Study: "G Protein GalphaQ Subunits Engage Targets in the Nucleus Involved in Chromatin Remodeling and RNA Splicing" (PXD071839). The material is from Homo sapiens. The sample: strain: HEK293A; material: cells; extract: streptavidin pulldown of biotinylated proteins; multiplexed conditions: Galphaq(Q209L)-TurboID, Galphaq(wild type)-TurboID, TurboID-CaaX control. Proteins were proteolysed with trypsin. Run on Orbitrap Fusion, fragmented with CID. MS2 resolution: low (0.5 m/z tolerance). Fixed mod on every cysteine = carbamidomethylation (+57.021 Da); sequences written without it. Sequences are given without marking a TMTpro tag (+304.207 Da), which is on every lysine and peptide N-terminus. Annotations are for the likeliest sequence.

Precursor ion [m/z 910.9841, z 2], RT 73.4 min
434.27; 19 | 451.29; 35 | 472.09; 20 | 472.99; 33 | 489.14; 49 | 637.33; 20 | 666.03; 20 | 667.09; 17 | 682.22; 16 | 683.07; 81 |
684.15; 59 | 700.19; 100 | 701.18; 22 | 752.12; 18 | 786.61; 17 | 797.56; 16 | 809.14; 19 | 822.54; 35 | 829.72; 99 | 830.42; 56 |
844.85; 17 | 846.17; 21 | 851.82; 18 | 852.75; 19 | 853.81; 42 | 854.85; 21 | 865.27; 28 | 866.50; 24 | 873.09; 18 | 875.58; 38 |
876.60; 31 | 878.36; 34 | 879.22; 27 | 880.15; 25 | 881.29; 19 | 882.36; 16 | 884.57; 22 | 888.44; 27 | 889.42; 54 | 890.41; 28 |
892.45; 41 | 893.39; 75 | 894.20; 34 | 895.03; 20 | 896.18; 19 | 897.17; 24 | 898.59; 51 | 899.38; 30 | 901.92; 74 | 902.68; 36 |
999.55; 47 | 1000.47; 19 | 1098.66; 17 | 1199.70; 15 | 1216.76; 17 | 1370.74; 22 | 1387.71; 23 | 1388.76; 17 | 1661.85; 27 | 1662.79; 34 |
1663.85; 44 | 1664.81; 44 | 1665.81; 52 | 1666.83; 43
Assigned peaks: y1 451.29; y3 637.33; y5 898.59; y6 999.55; y7 1098.66; y8 1199.70; y10 1387.71; b1 434.27; b5 822.54; b10 1370.74; precursor-H2O++ 901.92; y6 13C 1000.47; y10 13C 1388.76
ID: ESTTVTCTGEK
Confidence: 0.99
Molecular formula: C63[13C]14H131N15[15N]4O28S
Precursor mass error: +2.9 ppm
Cleavages seen: 7 of 10
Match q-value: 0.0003
Organism: Homo sapiens
Order taken from the database: S2-T3, C7-T8, G9-E10